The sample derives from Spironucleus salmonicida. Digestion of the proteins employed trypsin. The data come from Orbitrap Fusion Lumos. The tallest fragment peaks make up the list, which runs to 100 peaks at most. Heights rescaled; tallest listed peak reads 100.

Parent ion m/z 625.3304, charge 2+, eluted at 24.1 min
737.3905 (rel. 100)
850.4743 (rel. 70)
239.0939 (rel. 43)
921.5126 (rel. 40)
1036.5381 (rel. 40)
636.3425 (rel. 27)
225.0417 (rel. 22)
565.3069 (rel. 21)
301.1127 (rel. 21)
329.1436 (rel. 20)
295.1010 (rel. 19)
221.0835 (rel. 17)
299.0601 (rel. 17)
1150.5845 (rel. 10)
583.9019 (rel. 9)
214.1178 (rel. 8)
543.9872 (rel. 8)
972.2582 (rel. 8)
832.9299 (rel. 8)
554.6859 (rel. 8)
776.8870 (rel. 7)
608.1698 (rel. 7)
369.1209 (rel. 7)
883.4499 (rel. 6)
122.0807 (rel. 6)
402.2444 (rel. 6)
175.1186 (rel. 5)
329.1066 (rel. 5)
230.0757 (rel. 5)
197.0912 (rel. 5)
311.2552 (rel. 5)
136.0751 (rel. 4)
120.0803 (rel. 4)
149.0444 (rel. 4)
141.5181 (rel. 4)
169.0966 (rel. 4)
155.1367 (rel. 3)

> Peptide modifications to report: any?
No, none to report.

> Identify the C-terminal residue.
Residue: arginine (R).

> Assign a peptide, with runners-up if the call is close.
VNDALTAYNIR, probability 99%

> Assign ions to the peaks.
  136.0751 immonium Y
  175.1186 y1
  197.0912 b2-NH3
  214.1178 b2
  230.0757 ND internal
  301.1127 NDA internal
  329.1436 b3
  402.2444 y3
  565.3069 y4
  636.3425 y5
  737.3905 y6
  850.4743 y7
  921.5126 y8
  1036.5381 y9
  1150.5845 y10

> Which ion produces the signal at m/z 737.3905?
The annotation at m/z 737.3905 is y6, which stands for the last 6 residues (TAYNIR), charge 1+.